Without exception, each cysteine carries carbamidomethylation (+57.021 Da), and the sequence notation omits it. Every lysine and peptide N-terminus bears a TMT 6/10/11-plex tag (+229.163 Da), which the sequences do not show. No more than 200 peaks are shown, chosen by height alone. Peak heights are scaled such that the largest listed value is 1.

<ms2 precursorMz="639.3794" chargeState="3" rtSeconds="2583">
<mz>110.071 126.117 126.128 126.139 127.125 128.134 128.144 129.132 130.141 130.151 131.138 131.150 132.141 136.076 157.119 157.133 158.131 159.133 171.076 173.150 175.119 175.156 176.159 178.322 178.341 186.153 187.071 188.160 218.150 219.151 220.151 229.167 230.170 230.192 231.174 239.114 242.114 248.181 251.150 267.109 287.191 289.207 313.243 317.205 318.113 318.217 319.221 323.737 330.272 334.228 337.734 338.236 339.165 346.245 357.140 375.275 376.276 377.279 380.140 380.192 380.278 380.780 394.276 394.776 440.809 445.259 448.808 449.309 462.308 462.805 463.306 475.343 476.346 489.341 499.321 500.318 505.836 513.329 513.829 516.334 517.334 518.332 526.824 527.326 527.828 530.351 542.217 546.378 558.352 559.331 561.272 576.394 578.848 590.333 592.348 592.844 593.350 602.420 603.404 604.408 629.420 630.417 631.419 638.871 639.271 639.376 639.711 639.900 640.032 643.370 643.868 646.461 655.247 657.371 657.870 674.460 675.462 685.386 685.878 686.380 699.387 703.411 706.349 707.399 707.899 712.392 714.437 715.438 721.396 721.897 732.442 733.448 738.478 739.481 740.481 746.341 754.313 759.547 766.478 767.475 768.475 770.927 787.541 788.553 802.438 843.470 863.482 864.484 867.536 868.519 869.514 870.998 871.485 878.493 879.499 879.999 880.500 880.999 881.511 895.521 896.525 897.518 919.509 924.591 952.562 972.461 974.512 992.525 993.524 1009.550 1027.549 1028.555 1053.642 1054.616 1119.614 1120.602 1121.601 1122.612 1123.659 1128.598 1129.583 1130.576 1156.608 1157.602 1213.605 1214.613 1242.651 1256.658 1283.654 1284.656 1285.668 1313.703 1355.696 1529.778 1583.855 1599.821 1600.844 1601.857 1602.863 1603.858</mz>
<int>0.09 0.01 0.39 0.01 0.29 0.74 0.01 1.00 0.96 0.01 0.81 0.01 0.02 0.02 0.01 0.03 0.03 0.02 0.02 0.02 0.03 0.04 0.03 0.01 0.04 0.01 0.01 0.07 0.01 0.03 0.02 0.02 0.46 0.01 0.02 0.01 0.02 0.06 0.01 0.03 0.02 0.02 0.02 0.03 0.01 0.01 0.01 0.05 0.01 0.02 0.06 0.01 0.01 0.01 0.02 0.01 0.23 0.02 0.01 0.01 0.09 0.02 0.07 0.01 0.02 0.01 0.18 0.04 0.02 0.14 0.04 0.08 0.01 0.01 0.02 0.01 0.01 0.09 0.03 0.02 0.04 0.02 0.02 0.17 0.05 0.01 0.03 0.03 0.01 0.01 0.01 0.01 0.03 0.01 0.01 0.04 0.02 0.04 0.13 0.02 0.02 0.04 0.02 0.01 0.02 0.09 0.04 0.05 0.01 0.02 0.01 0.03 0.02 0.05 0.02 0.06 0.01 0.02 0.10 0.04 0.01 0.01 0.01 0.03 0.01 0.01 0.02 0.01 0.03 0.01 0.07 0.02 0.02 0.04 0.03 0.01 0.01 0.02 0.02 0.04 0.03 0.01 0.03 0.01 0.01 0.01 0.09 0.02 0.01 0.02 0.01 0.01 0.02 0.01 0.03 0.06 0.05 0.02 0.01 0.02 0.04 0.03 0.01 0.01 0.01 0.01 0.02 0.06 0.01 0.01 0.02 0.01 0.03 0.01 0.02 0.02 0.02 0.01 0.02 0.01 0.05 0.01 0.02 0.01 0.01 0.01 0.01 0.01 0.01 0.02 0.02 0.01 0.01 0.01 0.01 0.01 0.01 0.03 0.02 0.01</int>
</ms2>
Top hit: SKLHEMEGAVK
Confidence: confident
Cleavages seen: 10 of 10
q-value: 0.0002
From protein: Myosin-11 (MYH11, P35749)
Protein's organism: Homo sapiens
Measured neutral mass: 1915.116 Da
Peak assignments: 129.132 [reporter]; 130.141 [reporter]; 131.138 [reporter]; 128.134 [reporter]; 230.170 [tag ion]; 126.128 [reporter]; 127.125 [reporter]; 376.276 [y1]; 527.326 [b5^2]; 462.805 [b4^2]; 603.404 [y4]; 685.878 [b8^2]; 863.482 [y6]; 639.376 [precursor^3]; 110.071 [imm. H]; 475.343 [y2]; 394.276 [b3^2]; 732.442 [y5]; 674.460 [b2]; 337.734 [b2^2]; 992.525 [y7]; 657.371 [b7^2]; 527.828 [b5^2+i]; 1129.583 [y8]; 686.380 [b8^2+i]; 592.844 [b6^2]; 639.711 [precursor^3+i]; 463.306 [b4^2+i]; 267.109 [HE internal]; 317.205 [b1]; 721.396 [b9^2]; 787.541 [b3]; 546.378 [y3]; 646.461 [a2]; 1053.642 [b5]; 864.484 [y6+i]; 759.547 [a3]; 231.174 [tag ion+i]; 289.207 [a1]; 604.408 [y4+i]; 377.279 [y1+i]; 593.350 [b6^2+i]; 132.141 [reporter+i]; 974.512 [y7-H2O]; 714.437 [y5-H2O]; 657.870 [b7^2+i]; 733.448 [y5+i]; 770.927 [b10^2]; 721.897 [b9^2+i]; 924.591 [b4]; 394.776 [b3^2+i]; 993.524 [y7+i]; 1130.576 [y8+i]; 712.392 [b9-H2O^2]; 318.113 [MEG internal]; 239.114 [HE-CO internal]; 675.462 [b2+i]; 380.192 [LHE internal]; 251.150 [LH internal]; 715.438 [y5-H2O+i]; 126.117 [reporter]; 131.150 [reporter]; 338.236 [b2^2+i]; 187.071 [EG internal]; 476.346 [y2+i]

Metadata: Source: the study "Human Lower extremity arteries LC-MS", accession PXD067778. The sample analysed here came from Homo sapiens. The study screens proteins in lower extremity arteries from patients with type 2 diabetes and from non-diabetic controls to find therapeutic targets for diabetic vascular complications. Three diabetic and three control artery samples, obtained at amputation, were labelled with a 6-plex TMT and measured together in repeated injections. The sample: material: lower extremity artery. Cleavage enzyme: trypsin. Setup: TripleTOF 5600, HCD.